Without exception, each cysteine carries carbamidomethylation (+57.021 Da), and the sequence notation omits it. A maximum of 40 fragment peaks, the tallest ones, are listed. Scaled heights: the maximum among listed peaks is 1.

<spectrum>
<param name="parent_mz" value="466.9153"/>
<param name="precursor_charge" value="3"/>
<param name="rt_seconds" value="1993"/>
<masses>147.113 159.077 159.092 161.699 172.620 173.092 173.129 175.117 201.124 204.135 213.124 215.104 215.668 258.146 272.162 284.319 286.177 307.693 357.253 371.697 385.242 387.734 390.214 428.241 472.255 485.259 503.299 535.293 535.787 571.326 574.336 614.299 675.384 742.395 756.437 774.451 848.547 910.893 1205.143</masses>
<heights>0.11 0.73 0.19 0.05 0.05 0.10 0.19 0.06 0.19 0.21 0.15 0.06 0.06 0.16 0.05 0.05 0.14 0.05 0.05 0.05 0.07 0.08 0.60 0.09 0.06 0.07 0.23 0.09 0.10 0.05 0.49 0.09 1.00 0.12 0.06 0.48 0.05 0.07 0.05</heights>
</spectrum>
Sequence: ESIDVLKEYFR (probable, 90%)
Modifications: none | Calculated monoisotopic mass: 1397.7191 Da | Matched intensity: 9% | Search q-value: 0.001 | Residues the ladder does not order: E1-I3, D4-V5, Y9-F10
Interpreted peaks: y5 = 742.40, y8++ = 535.29, y6++ = 428.24, y4 = 614.30, y3 = 485.26, y1 = 175.12, y5++ = 371.70

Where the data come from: Sample conditions: organism: Plasmodium falciparum; strain: NF54; extract: streptavidin pull-down of biotinylated proteins; method: nanoLC-MS/MS Orbitrap Exploris 480 DDA positive mode. Proteolysis: trypsin. Ions fragmented via HCD.